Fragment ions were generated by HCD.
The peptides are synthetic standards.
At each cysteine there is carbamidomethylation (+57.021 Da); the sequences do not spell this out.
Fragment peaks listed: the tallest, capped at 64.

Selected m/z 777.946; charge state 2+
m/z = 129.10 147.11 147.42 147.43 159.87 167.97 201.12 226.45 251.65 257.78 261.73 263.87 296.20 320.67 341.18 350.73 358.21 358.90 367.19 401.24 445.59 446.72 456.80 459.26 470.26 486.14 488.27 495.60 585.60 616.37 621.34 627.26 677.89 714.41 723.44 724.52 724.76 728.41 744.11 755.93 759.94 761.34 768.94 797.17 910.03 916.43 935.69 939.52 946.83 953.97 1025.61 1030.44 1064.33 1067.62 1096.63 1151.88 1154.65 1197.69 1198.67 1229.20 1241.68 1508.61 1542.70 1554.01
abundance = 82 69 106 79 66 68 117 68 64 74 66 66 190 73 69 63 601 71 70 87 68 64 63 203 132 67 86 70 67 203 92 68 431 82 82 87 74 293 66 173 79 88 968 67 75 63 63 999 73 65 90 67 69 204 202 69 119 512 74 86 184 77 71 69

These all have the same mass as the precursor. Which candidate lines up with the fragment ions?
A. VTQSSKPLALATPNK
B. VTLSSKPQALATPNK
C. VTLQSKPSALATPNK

VTLSSKPQALATPNK, option B.

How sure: high
Annotation:
y1-H2O: 129.10
y1: 147.11
b2: 201.12
b3-H2O: 296.20
y3-NH3: 341.18
y3: 358.21
b4: 401.24
y4: 459.26
b5: 488.27
b6: 616.37
y12++: 621.34
y13++: 677.89
y7: 714.41
y14++: 728.41
precursor-H2O++: 768.94
y9: 939.52
b10: 1025.61
y10: 1067.62
b11: 1096.63
y11: 1154.65
b12: 1197.69
y12: 1241.68